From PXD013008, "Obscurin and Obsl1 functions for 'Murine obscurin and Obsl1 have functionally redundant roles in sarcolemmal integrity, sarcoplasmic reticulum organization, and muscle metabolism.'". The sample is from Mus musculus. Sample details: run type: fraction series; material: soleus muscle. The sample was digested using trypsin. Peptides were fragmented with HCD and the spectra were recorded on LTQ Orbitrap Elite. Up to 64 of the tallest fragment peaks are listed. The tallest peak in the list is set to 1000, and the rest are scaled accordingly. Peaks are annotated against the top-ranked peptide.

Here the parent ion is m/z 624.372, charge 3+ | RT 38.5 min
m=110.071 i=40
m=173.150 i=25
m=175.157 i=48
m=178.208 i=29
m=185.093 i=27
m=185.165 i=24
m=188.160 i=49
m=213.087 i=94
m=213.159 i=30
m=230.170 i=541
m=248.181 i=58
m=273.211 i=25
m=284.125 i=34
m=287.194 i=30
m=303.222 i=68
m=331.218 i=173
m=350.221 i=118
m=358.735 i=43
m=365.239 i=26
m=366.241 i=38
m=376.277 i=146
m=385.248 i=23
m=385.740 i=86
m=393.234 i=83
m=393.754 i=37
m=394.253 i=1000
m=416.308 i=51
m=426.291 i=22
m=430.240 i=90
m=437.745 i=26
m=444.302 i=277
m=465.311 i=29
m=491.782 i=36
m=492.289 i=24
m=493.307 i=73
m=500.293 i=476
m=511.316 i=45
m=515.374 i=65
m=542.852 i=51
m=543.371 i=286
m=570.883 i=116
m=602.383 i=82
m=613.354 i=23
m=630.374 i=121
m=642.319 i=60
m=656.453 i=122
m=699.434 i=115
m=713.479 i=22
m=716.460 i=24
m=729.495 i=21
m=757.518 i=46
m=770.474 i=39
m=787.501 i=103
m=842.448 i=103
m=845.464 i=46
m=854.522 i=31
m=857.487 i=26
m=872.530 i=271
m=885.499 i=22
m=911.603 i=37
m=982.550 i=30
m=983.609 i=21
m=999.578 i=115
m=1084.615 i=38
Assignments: {"y5++": 394.25, "cleaved tag": 230.17, "y7++": 500.29, "b3+": 543.37, "b2+": 444.30, "b6+": 872.53, "b1+": 331.22, "y1+": 376.28, "b4+": 656.45, "y4-NH3++": 350.22, "y4-NH3+": 699.43, "y7+": 999.58, "y5+": 787.50, "internal-DP": 213.09, "y5-NH3++": 385.74, "y3-NH3+": 602.38, "a1+": 303.22, "a3+": 515.37, "a2+": 416.31, "y4++": 358.74, "y5-NH3+": 770.47, "b8+": 1084.62, "y7-NH3++": 491.78, "internal-PDA": 284.13, "b6-H2O+": 854.52, "internal-LV": 213.16, "y7-NH3+": 982.55, "internal-PS": 185.09, "y4+": 716.46, "internal-LV-CO": 185.17, "y5-H2O++": 385.25, "y6-NH3+": 885.50, "b2-H2O+": 426.29}
Best candidate: (+229.16)-TLVLTDPDAPSRK(+229.16)
Confidence: confident
PTMs: a TMT 6/10/11-plex tag on the N-terminus and a TMT 6/10/11-plex tag on K13 | Calculated monoisotopic mass: 1870.0930 Da | Matched intensity: 76% | Backbone bonds with an ion: 8 of 12 | Taxon: Mus musculus | Measured neutral mass: 1870.094 Da | Stretches of unproven order: T5-D6, P7-D8, P10-R12